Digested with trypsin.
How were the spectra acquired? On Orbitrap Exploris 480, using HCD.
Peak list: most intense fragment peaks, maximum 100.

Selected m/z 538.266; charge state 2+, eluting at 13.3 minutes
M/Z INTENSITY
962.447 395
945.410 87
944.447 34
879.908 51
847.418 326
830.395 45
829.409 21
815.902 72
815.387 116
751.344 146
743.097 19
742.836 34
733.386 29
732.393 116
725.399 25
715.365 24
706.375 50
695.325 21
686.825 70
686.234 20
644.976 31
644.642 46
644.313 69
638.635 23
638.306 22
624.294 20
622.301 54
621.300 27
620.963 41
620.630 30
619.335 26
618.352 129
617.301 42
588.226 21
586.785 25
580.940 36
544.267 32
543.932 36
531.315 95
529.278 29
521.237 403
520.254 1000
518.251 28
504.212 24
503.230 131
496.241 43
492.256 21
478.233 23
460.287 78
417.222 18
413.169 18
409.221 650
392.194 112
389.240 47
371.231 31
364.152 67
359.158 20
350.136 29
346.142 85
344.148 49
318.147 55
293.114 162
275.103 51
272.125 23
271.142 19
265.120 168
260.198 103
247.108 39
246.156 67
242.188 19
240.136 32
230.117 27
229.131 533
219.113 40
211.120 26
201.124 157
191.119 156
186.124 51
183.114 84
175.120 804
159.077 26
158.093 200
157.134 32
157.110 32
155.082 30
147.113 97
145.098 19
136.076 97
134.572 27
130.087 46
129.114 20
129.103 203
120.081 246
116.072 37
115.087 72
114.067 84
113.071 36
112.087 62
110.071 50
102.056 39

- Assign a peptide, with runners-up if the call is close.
  LDDNSAAELK
Assignment confidence: 90%

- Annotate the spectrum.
  147.113,y1
260.198,y2
389.240,y3
531.315,y5
618.352,y6
732.393,y7
847.418,y8
962.447,y9
344.148,b3
129.103,y1-18
130.087,y1-17
242.188,y2-18
371.231,y3-18
715.365,y7-17
829.409,y8-18
830.395,y8-17
945.410,y9-17
201.124,a2
102.056,E immonium

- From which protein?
  High-molecular-weight cytochrome c (hmcA, P24092, Nitratidesulfovibrio vulgaris), residues 98 to 107.

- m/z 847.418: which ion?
  The signal at m/z 847.418 corresponds to y8, namely the last 8 residues (DNSAAELK), charge 1+.